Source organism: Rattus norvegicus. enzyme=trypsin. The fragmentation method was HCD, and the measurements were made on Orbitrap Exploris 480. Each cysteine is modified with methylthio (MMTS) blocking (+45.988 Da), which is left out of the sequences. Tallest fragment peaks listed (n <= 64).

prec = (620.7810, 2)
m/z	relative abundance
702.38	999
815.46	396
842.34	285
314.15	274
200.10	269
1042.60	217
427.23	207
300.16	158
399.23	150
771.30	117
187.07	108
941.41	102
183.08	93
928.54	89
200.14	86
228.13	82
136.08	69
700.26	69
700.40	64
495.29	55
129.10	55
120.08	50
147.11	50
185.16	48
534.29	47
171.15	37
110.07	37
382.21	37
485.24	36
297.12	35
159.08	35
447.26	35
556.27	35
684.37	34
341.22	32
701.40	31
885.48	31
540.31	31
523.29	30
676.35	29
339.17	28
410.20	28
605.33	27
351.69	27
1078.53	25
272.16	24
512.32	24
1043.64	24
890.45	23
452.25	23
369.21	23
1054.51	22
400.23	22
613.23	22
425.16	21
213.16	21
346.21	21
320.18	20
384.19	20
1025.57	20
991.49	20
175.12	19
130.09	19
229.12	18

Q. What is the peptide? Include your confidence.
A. GELVAASSTCEK
Confidence: very strong
Alternatives: -

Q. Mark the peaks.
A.
mz,ion
129.10,y1-H2O
130.09,y1-NH3
147.11,y1
159.08,a2
187.07,b2
272.16,a3
300.16,b3
425.16,y3
452.25,b5-H2O
523.29,b6-H2O
613.23,y5
700.26,y6
771.30,y7
842.34,y8
941.41,y9

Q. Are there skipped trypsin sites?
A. It has none.

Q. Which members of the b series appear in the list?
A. b2 and b3.

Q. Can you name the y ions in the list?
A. y1, y3, y5, y6, y7, y8 and y9.

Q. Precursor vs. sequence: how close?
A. Calculation gives m/z 620.7810, hence an error of -0.1 ppm.